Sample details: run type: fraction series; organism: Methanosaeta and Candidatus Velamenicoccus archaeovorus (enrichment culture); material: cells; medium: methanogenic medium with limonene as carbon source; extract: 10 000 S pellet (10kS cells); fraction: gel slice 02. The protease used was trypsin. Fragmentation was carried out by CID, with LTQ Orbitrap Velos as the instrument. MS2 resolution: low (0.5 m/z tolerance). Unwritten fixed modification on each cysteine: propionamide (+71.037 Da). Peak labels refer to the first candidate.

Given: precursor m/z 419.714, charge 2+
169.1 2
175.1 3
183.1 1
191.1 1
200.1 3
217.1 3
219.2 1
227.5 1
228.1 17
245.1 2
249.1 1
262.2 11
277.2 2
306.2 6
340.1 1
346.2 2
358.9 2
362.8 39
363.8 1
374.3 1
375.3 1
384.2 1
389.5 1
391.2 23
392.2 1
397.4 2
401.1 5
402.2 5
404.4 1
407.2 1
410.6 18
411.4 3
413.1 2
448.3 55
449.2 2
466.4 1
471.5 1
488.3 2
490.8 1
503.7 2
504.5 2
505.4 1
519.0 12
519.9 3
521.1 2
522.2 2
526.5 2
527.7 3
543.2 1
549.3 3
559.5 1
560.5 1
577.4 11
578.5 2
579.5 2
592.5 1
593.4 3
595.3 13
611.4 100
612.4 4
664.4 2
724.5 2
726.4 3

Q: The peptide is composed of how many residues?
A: It contains 7 residues.

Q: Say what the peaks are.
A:
* 175.1 = y1 +R
* 262.2 = y2 +S
* 448.3 = y3 +W
* 611.4 = y4 +Y
* 306.2 = y4++
* 362.8 = y5++ +I
* 228.1 = b3 +GGI
* 391.2 = b4 +Y
* 577.4 = b5 +W
* 664.4 = b6 +S
* 245.1 = y2-NH3
* 593.4 = y4-H2O
* 200.1 = a3
* 549.3 = a5
* 410.6 = prec-H2O++
* 392.2 = b4 iso1
* 449.2 = y3 iso1
* 578.5 = b5 iso1
* 612.4 = y4 iso1

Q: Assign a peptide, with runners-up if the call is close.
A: GGIYWSR
Conf.: 0.99
Runners-up: -

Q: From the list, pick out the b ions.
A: b3, b4, b5 and b6.